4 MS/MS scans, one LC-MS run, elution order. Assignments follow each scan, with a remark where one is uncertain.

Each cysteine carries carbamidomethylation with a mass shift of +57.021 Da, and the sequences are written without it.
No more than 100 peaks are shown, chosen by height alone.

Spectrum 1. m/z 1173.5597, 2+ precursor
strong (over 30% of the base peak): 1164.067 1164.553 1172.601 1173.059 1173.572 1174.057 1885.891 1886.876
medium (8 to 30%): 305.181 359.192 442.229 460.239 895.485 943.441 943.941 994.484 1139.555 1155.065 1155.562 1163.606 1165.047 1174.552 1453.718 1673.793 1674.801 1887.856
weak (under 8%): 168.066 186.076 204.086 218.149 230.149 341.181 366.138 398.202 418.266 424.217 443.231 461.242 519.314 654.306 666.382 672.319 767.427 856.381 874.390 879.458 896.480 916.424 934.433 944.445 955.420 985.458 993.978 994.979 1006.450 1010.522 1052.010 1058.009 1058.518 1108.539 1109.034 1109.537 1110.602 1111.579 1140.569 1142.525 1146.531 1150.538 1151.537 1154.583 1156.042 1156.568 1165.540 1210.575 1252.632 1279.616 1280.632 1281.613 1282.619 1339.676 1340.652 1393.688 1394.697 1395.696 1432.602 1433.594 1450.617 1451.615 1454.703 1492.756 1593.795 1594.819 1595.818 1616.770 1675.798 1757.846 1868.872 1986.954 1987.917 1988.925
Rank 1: ETKTPDGYNSIEDQTFTISAK selected as M+1 (prob. 99%)
Mods: none; Matched intensity: 57%; Bonds covered: 18 of 20
Annotated peaks: 218.15 -> y2, 230.15 -> internal TK, 305.18 -> y3, 341.18 -> b3-H2O, 359.19 -> b3, 418.27 -> y4, 442.23 -> b4-H2O, 443.23 -> b4-H2O iso1, 460.24 -> b4, 461.24 -> b4 iso1, 519.31 -> y5, 654.31 -> b6-H2O, 666.38 -> y6, 672.32 -> b6, 767.43 -> y7, 874.39 -> b8-H2O, 895.49 -> y8, 934.43 -> y17-H2O++, 943.44 -> y17++, 943.94 -> y17++ iso1, 944.45 -> y17++ iso2, 955.42 -> b17-H2O++, 985.46 -> y18-NH3++, 993.98 -> y18++, 994.48 -> y18++ iso1, 994.98 -> y18++ iso2, 1006.45 -> b9, 1010.52 -> y9, 1058.01 -> y19++, 1058.52 -> y19++ iso1, 1108.54 -> y20++, 1109.03 -> y20++ iso1, 1109.54 -> y20++ iso2, 1139.56 -> y10, 1164.07 -> precursor-H2O++, 1164.55 -> precursor-NH3++, 1165.05 -> precursor-NH3++ iso1, 1165.54 -> precursor-NH3++ iso2, 1173.06 -> precursor++, 1252.63 -> y11, 1339.68 -> y12, 1432.60 -> b13-H2O, 1433.59 -> b13-NH3, 1450.62 -> b13, 1451.62 -> b13 iso1, 1453.72 -> y13, 1616.77 -> y14, 1673.79 -> y15, 1674.80 -> y15 iso1, 1675.80 -> y15 iso2, 1868.87 -> y17-NH3, 1885.89 -> y17, 1986.95 -> y18

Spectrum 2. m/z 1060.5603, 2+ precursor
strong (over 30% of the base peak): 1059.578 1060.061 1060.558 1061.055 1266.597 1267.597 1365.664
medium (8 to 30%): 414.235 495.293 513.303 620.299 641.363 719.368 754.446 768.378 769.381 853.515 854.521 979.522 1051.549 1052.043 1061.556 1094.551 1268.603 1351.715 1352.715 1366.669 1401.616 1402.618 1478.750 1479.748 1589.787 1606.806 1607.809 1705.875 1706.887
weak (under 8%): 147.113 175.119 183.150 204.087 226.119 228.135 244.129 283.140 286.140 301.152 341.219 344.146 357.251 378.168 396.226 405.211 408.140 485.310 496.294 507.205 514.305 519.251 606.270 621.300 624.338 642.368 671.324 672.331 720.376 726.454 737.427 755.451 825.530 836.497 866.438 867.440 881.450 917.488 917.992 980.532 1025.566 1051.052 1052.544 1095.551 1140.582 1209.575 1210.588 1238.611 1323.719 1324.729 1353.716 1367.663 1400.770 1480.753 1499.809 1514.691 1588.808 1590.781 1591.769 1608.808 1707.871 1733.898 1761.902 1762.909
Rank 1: LGDKVQLVGDDLFVTNTER selected as M+1 (prob. 99%)
Mods: none; Matched intensity: 80%; Bonds covered: 15 of 18
Annotated peaks: 175.12 -> y1, 228.14 -> internal VQ, 244.13 -> internal DK, 286.14 -> b3, 301.15 -> internal GDK, 341.22 -> internal VQL, 344.15 -> internal DDL, 396.23 -> b4-H2O, 405.21 -> y3, 414.24 -> b4, 485.31 -> a5, 495.29 -> b5-H2O, 496.29 -> b5-H2O iso1, 513.30 -> b5, 514.31 -> b5 iso1, 519.25 -> y4, 620.30 -> y5, 621.30 -> y5 iso1, 624.34 -> b6-NH3, 641.36 -> b6, 642.37 -> b6 iso1, 719.37 -> y6, 720.38 -> y6 iso1, 726.45 -> a7, 754.45 -> b7, 755.45 -> b7 iso1, 853.52 -> b8, 854.52 -> b8 iso1, 866.44 -> y7, 867.44 -> y7 iso1, 917.49 -> y16++, 917.99 -> y16++ iso1, 979.52 -> y8, 980.53 -> y8 iso1, 1025.57 -> b10, 1051.05 -> precursor-H2O++, 1051.55 -> precursor-NH3++, 1052.04 -> precursor-NH3++ iso1, 1052.54 -> precursor-NH3++ iso2, 1060.06 -> precursor++, 1060.56 -> precursor++ iso1, 1061.06 -> precursor++ iso2, 1061.56 -> precursor++ iso3, 1094.55 -> y9, 1095.55 -> y9 iso1, 1140.58 -> b11, 1209.58 -> y10, 1210.59 -> y10 iso1, 1266.60 -> y11, 1267.60 -> y11 iso1, 1268.60 -> y11 iso2, 1365.66 -> y12, 1366.67 -> y12 iso1, 1367.66 -> y12 iso2, 1478.75 -> y13, 1479.75 -> y13 iso1, 1480.75 -> y13 iso2, 1499.81 -> b14, 1588.81 -> y14-H2O, 1589.79 -> y14-NH3, 1590.78 -> y14-NH3 iso1, 1606.81 -> y14, 1607.81 -> y14 iso1, 1608.81 -> y14 iso2, 1705.88 -> y15, 1706.89 -> y15 iso1

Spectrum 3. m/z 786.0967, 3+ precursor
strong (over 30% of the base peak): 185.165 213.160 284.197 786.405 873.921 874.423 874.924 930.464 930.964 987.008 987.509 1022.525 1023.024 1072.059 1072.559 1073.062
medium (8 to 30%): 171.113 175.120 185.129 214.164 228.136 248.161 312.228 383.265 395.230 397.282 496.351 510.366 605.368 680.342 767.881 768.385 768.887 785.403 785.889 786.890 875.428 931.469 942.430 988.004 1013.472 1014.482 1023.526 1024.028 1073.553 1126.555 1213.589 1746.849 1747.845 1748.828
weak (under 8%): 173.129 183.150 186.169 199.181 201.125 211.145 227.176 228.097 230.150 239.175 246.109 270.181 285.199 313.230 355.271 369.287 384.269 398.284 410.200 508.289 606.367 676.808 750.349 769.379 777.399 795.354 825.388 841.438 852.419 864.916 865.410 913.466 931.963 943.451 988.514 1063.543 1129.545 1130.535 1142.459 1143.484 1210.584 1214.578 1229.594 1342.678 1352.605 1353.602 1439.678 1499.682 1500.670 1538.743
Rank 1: VIVALLPDSGDRYYSTPLFTK selected as M+1 (prob. 99%)
Mods: none; Matched intensity: 75%; Bonds covered: 10 of 20
Annotated peaks: 171.11 -> internal VA, 183.15 -> internal LP-CO, 185.13 -> internal AL, 185.17 -> a2, 186.17 -> a2 iso1, 199.18 -> internal LL-CO, 211.15 -> internal LP, 213.16 -> b2, 214.16 -> b2 iso1, 227.18 -> internal LL, 230.15 -> y2-H2O, 248.16 -> y2, 284.20 -> internal IVA, 285.20 -> internal IVA iso1, 312.23 -> b3, 313.23 -> b3 iso1, 355.27 -> a4, 383.27 -> b4, 384.27 -> b4 iso1, 395.23 -> y3, 397.28 -> internal IVAL, 398.28 -> internal IVAL iso1, 496.35 -> b5, 605.37 -> y5, 606.37 -> y5 iso1, 767.88 -> y13++, 768.39 -> y13++ iso1, 768.89 -> y13++ iso2, 825.39 -> y14++, 864.92 -> y15-H2O++, 865.41 -> y15-H2O++ iso1, 873.92 -> y15++, 874.42 -> y15++ iso1, 874.92 -> y15++ iso2, 875.43 -> y15++ iso3, 930.46 -> y16++, 930.96 -> y16++ iso1, 931.47 -> y16++ iso2, 931.96 -> y16++ iso3, 987.01 -> y17++, 987.51 -> y17++ iso1, 988.00 -> y17++ iso2, 988.51 -> y17++ iso3, 1022.53 -> y18++, 1023.02 -> y18++ iso1, 1023.53 -> y18++ iso2, 1024.03 -> y18++ iso3, 1063.54 -> y19-NH3++, 1072.06 -> y19++, 1072.56 -> y19++ iso1, 1073.06 -> y19++ iso2, 1746.85 -> y15, 1747.85 -> y15 iso1

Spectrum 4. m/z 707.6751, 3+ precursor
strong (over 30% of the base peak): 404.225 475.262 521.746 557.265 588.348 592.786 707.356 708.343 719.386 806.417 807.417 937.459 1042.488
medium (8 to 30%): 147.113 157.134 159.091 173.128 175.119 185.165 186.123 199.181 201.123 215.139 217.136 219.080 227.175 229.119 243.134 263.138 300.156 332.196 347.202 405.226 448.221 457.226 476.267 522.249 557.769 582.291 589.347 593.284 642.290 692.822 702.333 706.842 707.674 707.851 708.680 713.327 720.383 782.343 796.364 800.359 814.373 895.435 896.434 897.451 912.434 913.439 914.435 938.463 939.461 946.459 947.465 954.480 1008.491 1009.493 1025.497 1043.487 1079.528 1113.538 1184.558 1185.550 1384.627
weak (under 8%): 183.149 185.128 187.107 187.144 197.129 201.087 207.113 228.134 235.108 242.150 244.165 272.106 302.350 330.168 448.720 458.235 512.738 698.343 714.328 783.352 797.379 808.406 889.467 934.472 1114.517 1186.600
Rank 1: no confident match

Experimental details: Proteins were digested with trypsin.